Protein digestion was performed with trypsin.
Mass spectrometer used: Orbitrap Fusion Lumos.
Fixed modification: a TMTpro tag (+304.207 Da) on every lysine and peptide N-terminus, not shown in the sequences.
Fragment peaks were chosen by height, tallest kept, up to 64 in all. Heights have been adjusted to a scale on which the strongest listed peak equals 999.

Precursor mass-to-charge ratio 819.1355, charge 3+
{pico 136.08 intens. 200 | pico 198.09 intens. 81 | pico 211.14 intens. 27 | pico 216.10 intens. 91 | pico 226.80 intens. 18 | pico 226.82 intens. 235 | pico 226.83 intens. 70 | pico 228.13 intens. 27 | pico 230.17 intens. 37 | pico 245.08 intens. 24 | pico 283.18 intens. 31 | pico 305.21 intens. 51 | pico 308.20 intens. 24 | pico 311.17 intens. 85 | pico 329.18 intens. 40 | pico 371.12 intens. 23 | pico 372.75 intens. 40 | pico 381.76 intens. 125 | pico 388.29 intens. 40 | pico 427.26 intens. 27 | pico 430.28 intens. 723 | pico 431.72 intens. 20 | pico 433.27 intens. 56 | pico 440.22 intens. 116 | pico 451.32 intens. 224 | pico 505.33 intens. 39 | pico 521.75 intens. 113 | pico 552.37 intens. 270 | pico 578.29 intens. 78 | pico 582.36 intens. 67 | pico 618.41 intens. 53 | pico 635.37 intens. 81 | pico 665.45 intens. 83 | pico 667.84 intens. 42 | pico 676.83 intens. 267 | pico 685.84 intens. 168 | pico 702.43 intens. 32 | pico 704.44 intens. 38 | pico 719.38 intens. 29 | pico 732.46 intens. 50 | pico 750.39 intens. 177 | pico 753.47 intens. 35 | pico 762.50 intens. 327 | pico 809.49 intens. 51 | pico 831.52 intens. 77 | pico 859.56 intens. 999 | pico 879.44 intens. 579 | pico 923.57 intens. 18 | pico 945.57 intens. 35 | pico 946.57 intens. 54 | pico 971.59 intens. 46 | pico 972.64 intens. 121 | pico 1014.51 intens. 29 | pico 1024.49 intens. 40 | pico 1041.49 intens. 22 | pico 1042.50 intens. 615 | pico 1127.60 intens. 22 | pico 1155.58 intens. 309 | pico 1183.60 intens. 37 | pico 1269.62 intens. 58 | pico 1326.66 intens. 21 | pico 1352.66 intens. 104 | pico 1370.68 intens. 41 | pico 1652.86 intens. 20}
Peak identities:
y5	859.56
y5++	430.28
b6	1042.50
b5	879.44
y4	762.50
b7	1155.58
y2	552.37
y1	451.32
Y immonium	136.08
b4	750.39
y4++	381.76
y6	972.64
b9-H2O	1352.66
int(NT)	216.10
int(INT-H2O)	311.17
y3	665.45
int(NT-H2O)	198.09
b3	635.37
b8	1269.62
b1	433.27
intact tag	305.21
b9	1370.68
int(INT)	329.18
y4-H2O++	372.75
b6-H2O	1024.49
a6	1014.51
int(IN)	228.13
int(LP)	211.14
int(LPP)	308.20
int(DE)	245.08
Proposed sequence: QTTDEYINTILPPLTK
Match probability: 99%
Chemical formula: C99[13C]14H185N21[15N]4O34
Calculated mass: 2454.3867 Da
Precursor mass error: -0.8 ppm
Explained intensity: 74%
Measured neutral mass: 2454.385 Da
Order taken from the database: none